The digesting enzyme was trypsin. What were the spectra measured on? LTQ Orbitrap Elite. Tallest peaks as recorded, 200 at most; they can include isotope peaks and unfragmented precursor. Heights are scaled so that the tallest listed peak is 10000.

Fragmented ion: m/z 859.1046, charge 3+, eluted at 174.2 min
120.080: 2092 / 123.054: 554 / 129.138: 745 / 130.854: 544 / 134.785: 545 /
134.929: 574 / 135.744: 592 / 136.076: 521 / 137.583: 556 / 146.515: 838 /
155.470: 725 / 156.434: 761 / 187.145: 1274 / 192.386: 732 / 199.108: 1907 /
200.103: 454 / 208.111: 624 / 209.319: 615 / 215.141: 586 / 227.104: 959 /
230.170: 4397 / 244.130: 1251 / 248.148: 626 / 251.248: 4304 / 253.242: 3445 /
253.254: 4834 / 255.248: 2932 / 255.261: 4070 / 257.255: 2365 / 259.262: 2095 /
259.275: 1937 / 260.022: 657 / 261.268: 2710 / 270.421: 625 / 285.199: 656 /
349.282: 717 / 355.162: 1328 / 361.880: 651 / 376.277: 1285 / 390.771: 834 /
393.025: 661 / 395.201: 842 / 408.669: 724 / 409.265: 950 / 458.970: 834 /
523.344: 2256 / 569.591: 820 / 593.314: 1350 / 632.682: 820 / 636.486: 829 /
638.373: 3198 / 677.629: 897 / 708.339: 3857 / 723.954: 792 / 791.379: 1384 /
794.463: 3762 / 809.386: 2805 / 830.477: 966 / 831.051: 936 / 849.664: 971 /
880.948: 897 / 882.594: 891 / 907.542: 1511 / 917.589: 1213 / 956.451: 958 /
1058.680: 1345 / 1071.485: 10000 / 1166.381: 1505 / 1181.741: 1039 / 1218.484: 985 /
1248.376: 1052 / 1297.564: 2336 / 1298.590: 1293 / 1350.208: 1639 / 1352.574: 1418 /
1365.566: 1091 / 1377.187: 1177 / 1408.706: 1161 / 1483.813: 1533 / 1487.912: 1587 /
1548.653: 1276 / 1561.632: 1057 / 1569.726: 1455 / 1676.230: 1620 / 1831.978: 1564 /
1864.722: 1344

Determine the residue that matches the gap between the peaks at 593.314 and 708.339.
Gap of 115.025 observed, consistent with residue mass 115.027 for aspartate (D).

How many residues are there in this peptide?
It contains 19 residues.

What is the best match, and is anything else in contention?
(tmt)-FTDDTFDPEQAATIGVDFK(tmt)
Match confidence: 99%

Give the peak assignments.
1071.49 -> b7 | 230.17 -> tag ion | 708.34 -> b4 | 794.46 -> y5 | 638.37 -> y3 | 809.39 -> b5 | 1297.56 -> b9 | 523.34 -> y2 | 120.08 -> imm F | 907.54 -> y6 | 791.38 -> b5-H2O | 593.31 -> b3 | 355.16 -> int. PEQ | 376.28 -> y1 | 244.13 -> int. AAT | 956.45 -> b6 | 129.14 -> reporter

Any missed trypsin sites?
None present.

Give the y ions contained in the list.
y1, y2, y3, y5 and y6.